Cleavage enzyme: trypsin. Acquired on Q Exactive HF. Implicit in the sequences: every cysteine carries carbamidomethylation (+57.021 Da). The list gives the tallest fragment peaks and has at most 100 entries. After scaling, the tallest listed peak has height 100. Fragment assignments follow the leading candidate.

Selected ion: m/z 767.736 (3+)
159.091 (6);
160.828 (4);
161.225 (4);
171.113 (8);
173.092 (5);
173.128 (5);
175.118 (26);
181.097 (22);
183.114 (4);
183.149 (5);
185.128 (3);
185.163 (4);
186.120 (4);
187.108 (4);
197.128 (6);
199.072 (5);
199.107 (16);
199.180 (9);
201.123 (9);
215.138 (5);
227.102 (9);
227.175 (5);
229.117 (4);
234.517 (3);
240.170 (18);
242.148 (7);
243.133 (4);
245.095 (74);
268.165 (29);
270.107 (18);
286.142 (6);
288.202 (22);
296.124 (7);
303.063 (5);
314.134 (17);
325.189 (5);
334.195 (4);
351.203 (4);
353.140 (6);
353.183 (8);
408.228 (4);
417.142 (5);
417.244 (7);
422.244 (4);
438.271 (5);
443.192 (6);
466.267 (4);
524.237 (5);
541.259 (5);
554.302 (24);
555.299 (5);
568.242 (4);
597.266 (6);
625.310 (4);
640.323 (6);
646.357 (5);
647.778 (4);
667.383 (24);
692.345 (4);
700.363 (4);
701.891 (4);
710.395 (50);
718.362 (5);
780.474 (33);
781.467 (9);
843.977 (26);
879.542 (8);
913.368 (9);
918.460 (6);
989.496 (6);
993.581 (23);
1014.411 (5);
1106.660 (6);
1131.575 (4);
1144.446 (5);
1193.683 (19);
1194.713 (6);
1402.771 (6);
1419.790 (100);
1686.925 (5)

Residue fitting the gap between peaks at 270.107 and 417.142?
Gap 147.035: methionine (M) with oxidation, residue mass 147.035.

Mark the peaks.
y12 1419.790, internal PM(+15.99) 245.095, y12++ 710.395, y6 780.474, internal PGI 268.165, y15++ 843.977, y1 175.118, y5 667.383, y4 554.302, y8 993.581, internal PT-H2O 181.097, y2 288.202, y10 1193.683, b3 270.107, internal PES 314.134, internal PT 199.107, internal SL 201.123, internal LL-CO 199.180, internal PE 227.102, internal GI 171.113, internal PTPG 353.183, y7 879.542, internal PES-H2O 296.124, y3 417.244, internal PESLNV 640.323, y9 1106.660, internal PM(+15.99)PT 443.192, internal PM(+15.99)PTPG 597.266, y12-NH3 1402.771, y5-H2O++ 325.189, internal EL-CO 215.138, b4 417.142, internal PESLN 541.259, internal LL 227.175, internal SL-CO 173.128, internal EL 243.133, internal PTPGI 466.267, y12-NH3++ 701.891, y5++ 334.195, internal SL-H2O 183.114

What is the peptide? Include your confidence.
GDPM(+15.99)PTPGIPESLNVLLHELR [0.99]

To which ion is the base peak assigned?
At m/z 1419.790: y12, corresponding to the last 12 residues (PESLNVLLHELR), charge 1+.